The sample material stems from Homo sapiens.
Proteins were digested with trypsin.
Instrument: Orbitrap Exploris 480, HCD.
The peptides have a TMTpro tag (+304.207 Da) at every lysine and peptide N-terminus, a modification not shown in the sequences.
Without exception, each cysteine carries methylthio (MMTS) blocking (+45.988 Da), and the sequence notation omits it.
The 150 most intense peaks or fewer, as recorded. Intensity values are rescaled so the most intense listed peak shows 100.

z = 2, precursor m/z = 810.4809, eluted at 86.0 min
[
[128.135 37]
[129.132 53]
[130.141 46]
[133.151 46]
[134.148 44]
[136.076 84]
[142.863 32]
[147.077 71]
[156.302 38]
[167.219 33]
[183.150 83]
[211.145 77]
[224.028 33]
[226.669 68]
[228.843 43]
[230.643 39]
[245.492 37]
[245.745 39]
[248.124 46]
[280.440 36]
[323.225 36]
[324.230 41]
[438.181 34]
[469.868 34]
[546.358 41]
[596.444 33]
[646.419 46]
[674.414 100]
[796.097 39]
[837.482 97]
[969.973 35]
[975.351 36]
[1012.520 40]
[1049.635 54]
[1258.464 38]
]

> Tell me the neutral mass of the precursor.
In daltons, 1618.947, from (m/z − 1.00728) × 2.

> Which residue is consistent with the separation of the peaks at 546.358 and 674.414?
The spacing of 128.056 matches glutamine (Q), whose residue mass is 128.059.

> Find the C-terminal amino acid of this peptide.
That is glutamine (Q).

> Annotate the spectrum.
147.077 y1 +Q | 248.124 y2 +T | 546.358 b3 +GAL | 674.414 b4 +Q | 837.482 b5 +Y | 1049.635 b7 +LV | 646.419 a4 | 324.230 PIL internal | 136.076 immonium Y | 128.135 tag reporter | 129.132 tag reporter | 130.141 tag reporter | 133.151 tag reporter | 134.148 tag reporter

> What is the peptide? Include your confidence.
GALQYLVPILTQ, 0.99